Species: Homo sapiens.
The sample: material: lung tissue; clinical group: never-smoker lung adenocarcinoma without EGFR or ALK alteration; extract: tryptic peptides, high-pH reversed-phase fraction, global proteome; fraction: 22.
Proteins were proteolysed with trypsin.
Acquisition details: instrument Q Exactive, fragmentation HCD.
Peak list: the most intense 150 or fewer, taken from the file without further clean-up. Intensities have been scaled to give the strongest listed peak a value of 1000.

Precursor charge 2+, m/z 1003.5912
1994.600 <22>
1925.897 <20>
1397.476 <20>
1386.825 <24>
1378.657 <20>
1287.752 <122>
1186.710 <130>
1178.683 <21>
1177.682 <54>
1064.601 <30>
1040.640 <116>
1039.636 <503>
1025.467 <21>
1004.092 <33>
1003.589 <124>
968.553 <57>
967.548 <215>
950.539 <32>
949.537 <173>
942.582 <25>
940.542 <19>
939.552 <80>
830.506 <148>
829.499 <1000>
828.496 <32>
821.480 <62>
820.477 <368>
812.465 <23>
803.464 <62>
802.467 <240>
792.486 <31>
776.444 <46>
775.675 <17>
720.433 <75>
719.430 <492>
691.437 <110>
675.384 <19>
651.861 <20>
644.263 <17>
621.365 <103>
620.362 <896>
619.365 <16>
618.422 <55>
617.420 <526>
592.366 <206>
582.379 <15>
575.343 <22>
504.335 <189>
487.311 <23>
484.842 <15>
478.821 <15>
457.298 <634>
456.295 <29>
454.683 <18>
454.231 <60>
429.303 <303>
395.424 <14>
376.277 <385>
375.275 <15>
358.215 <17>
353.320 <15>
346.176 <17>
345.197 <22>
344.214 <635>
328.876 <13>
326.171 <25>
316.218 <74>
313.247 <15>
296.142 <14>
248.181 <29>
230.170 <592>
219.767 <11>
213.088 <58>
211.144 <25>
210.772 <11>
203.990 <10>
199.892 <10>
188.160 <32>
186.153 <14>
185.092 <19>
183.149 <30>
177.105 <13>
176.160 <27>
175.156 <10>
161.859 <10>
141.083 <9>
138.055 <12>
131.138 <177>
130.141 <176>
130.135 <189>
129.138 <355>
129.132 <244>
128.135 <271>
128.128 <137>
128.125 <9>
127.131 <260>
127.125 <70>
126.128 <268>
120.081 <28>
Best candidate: (tmt)-NLYVTFPIPDLQK(tmt)
ID confidence: secure, 99%
Competing matches: nothing close
Modified residues: a TMT 6/10/11-plex tag on the N-terminus and a TMT 6/10/11-plex tag on K13
Elemental formula: C90[13C]8H154N18[15N]2O24
Theoretical neutral mass: 2005.1654 Da
Mass error: +1.2 ppm
Explained intensity: 94%
Cleavages seen: 11 of 12
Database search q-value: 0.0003
Protein match: Insulin-degrading enzyme (IDE, P14735)
Residues: 312-324
Taxon: Homo sapiens
Assigned peaks:
- 120.081: imm F
- 126.128: reporter
- 127.125: reporter
- 127.131: reporter
- 128.125: reporter
- 128.128: reporter
- 128.135: reporter
- 129.132: reporter
- 129.138: reporter
- 130.135: reporter
- 130.141: reporter
- 131.138: reporter
- 183.149: internal-PI-28
- 185.092: internal-PD-28
- 211.144: internal-PI
- 213.088: internal-PD
- 230.170: tag ion
- 316.218: a1
- 326.171: internal-IPD
- 344.214: b1
- 346.176: internal-TFP
- 358.215: internal-FPI
- 376.277: y1
- 429.303: a2
- 454.231: internal-PDLQ
- 457.298: b2
- 487.311: y2-17
- 504.335: y2
- 592.366: a3
- 617.420: y3
- 618.422: y3 isotope
- 620.362: b3
- 621.365: b3 isotope
- 691.437: a4
- 719.430: b4
- 720.433: b4 isotope
- 792.486: a5
- 802.467: b5-18
- 803.464: b5-18 isotope
- 812.465: y5-17
- 820.477: b5
- 821.480: b5 isotope
- 829.499: y5
- 830.506: y5 isotope
- 939.552: a6
- 942.582: y6
- 949.537: b6-18
- 950.539: b6-18 isotope
- 967.548: b6
- 968.553: b6 isotope
- 1003.589: precursor^2
- 1004.092: precursor^2 isotope
- 1039.636: y7
- 1040.640: y7 isotope
- 1064.601: b7
- 1177.682: b8
- 1178.683: b8 isotope
- 1186.710: y8
- 1287.752: y9
- 1386.825: y10